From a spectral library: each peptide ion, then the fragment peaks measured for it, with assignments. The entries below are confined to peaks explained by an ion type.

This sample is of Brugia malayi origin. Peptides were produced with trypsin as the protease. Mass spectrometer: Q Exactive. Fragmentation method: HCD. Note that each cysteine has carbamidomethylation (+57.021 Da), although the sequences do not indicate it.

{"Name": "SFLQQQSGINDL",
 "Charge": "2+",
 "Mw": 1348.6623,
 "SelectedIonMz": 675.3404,
 "mzs": [101.071, 120.081, 132.102, 207.112, 229.118, 235.107, 247.128, 343.161, 344.144, 348.191, 361.170, 457.231, 476.249],
 "intensities": [26, 90, 18, 84, 15, 53, 20, 12, 100, 15, 11, 31, 7],
 "ion": ["immonium Q", "immonium F", "y1+", "a2+", "y2-H2O+", "b2+", "y2+", "y3-H2O+", "y3-NH3+", "b3+", "y3+", "y4-NH3+", "b4+"]}
Match confidence: very high, 99%

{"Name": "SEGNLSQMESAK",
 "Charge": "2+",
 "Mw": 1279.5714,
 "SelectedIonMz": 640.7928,
 "mzs": [101.071, 102.055, 104.053, 129.102, 130.086, 131.081, 141.065, 147.112, 159.075, 169.060, 172.071, 187.070, 189.086, 198.086, 199.070, 200.138, 201.122, 216.097, 217.081, 218.149, 228.132, 233.094, 243.078, 256.091, 261.088, 274.102, 285.154, 305.180, 330.109, 347.136, 348.120, 360.149, 370.134, 371.117, 388.144, 416.211, 434.221, 473.233, 483.216, 484.200, 501.227, 524.245, 565.261, 631.783, 632.278, 675.306, 676.292, 693.319, 780.351, 893.434, 1007.480, 1047.472, 1064.499],
 "intensities": [14, 18, 11, 36, 28, 6, 6, 29, 4, 10, 25, 5, 100, 6, 13, 12, 10, 32, 73, 18, 5, 4, 5, 7, 12, 19, 6, 40, 8, 8, 7, 4, 5, 9, 12, 10, 19, 4, 7, 10, 13, 5, 26, 5, 12, 4, 9, 16, 93, 28, 7, 6, 35],
 "ion": ["immonium Q", "immonium E", "immonium M", "y1-H2O+", "y1-NH3+", "internal-SA-CO", "internal-SA-H2O", "y1+", "internal-SA", "internal-EG-H2O", "internal-GN", "internal-EG", "a2+", "internal-SQ-H2O", "b2-H2O+", "y2-H2O+", "y2-NH3+", "internal-SQ", "b2+", "y2+", "internal-NL", "internal-ME-CO", "internal-ME-H2O", "b3-H2O+", "internal-ME", "b3+", "internal-GNL", "y3+", "internal-MES-H2O", "internal-SQM", "internal-MES", "a4+", "b4-H2O+", "b4-NH3+", "b4+", "y4-H2O+", "y4+", "a5+", "b5-H2O+", "b5-NH3+", "b5+", "y10-NH3++", "y5+", "parent-H2O++", "parent-NH3++", "y6-H2O+", "y6-NH3+", "y6+", "y7+", "y8+", "y9+", "y10-NH3+", "y10+"]}
Match confidence: very high, 99%

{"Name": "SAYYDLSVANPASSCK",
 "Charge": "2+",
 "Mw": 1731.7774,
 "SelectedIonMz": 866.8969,
 "mzs": [129.102, 130.086, 131.082, 133.043, 136.076, 141.102, 143.118, 147.113, 159.076, 159.113, 169.097, 171.113, 183.113, 186.087, 187.107, 201.123, 207.113, 212.103, 229.118, 235.108, 238.118, 248.070, 251.102, 256.129, 279.097, 283.140, 285.155, 289.132, 290.116, 298.139, 299.139, 304.129, 307.143, 316.150, 322.139, 327.134, 343.161, 354.177, 394.175, 442.160, 463.195, 481.207, 552.243, 582.219, 600.230, 631.281, 649.297, 695.300, 713.314, 763.339, 782.336, 834.377, 881.402, 933.446, 1020.477, 1133.561, 1248.590, 1411.650, 1412.662],
 "intensities": [4, 2, 5, 7, 100, 4, 2, 4, 5, 3, 6, 2, 2, 3, 4, 5, 4, 3, 2, 2, 3, 2, 2, 5, 5, 2, 1, 2, 1, 4, 11, 2, 10, 2, 12, 3, 1, 1, 8, 9, 1, 9, 2, 3, 2, 1, 22, 1, 3, 11, 1, 17, 2, 8, 13, 4, 5, 2, 2],
 "ion": ["y1-H2O+", "y1-NH3+", "a2+", "immonium C(cam)", "immonium Y", "internal-PA-CO", "internal-VA-CO", "y1+", "b2+", "internal-SV-CO", "internal-PA", "internal-VA", "internal-LS-H2O", "internal-AN", "internal-SV", "internal-LS", "internal-AY-CO", "internal-NP", "internal-DL", "internal-AY", "internal-PAS-H2O", "internal-SC", "internal-YD-CO", "internal-PAS", "internal-YD", "internal-ANP", "internal-VAN", "y2-H2O+", "y2-NH3+", "internal-DLS-H2O", "internal-YY-CO", "b3-H2O+", "y2+", "internal-DLS", "b3+", "internal-YY", "internal-PASS", "internal-ANPA", "y3+", "internal-YYD", "y4-H2O+", "y4+", "y5+", "b5-H2O+", "b5+", "y6-H2O+", "y6+", "b6-H2O+", "b6+", "y7+", "b7-H2O+", "y8+", "b8-H2O+", "y9+", "y10+", "y11+", "y12+", "y13+", "y13+ 13C"]}
Match confidence: very high, 99%

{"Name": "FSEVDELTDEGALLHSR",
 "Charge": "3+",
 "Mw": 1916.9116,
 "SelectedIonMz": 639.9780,
 "mzs": [102.055, 110.071, 120.081, 158.092, 175.118, 207.112, 217.097, 235.107, 262.150, 302.097, 344.144, 346.139, 358.158, 364.150, 399.209, 512.292, 549.778, 625.375, 728.353, 728.854, 753.433, 777.888, 842.413, 882.478, 885.927, 997.505, 1098.552],
 "intensities": [10, 91, 100, 4, 10, 12, 11, 6, 6, 3, 3, 7, 3, 4, 10, 8, 3, 6, 4, 5, 11, 4, 4, 5, 4, 6, 6],
 "ion": ["immonium E", "immonium H", "immonium F", "y1-NH3+", "y1+", "a2+", "b2-H2O+", "b2+", "y2+", "internal-DEG", "internal-EVD", "b3-H2O+", "internal-DEL", "b3+", "y3+", "y4+", "y10++", "y5+", "y13++", "y13++ 13C", "y7+", "y14++", "y15++", "y8+", "y16++", "y9+", "y10+"]}
Match confidence: very high, 99%